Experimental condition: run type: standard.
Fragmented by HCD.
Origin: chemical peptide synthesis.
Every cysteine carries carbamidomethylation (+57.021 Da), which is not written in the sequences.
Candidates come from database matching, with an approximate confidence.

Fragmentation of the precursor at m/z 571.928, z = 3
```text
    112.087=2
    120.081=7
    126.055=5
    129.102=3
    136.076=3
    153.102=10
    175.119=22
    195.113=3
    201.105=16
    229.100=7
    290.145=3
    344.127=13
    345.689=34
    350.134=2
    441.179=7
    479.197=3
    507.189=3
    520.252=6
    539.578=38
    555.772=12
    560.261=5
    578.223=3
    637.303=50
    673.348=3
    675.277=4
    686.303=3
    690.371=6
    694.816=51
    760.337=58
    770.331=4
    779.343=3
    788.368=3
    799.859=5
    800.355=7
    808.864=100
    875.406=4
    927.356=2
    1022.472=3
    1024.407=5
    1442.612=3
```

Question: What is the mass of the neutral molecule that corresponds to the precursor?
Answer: Applying (m/z − 1.00728) × 3 yields 1712.762 Da.

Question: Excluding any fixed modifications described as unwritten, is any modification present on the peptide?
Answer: No.

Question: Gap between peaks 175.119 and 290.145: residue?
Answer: For a gap of 115.026, the match is aspartate (D), with residue mass 115.027.

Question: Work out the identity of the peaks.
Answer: {"y1 +R": 175.119, "y2 +D": 290.145, "y5 +LMR": 690.371, "y5++": 345.689, "y8++ +FSD": 520.252, "y9++ +A": 555.772, "y10++ +Y": 637.303, "y11++ +D": 694.816, "y12++ +M": 760.337, "y13++ +P": 808.864, "y13+++": 539.578, "b2 +PP": 195.113, "b4 +MD": 441.179, "b6 +YA": 675.277, "b9 +FSD": 1024.407, "b13++": 770.331, "y4-NH3": 560.261, "y5-NH3": 673.348, "y6-NH3": 788.368, "y7-NH3": 875.406, "y8-NH3": 1022.472, "y11-NH3++": 686.303, "y13-H2O++": 799.859, "y13-NH3++": 800.355, "int. PM-CO": 201.105, "int. PM": 229.100, "int. PMD": 344.127, "int. DYA": 350.134, "int. PMDY": 507.189, "int. PMDYA": 578.223, "immonium R-NH3": 112.087, "immonium F": 120.081, "immonium Y": 136.076}

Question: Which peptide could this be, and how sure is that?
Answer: PPMDYAFSDLMRDR
Reliability: 99%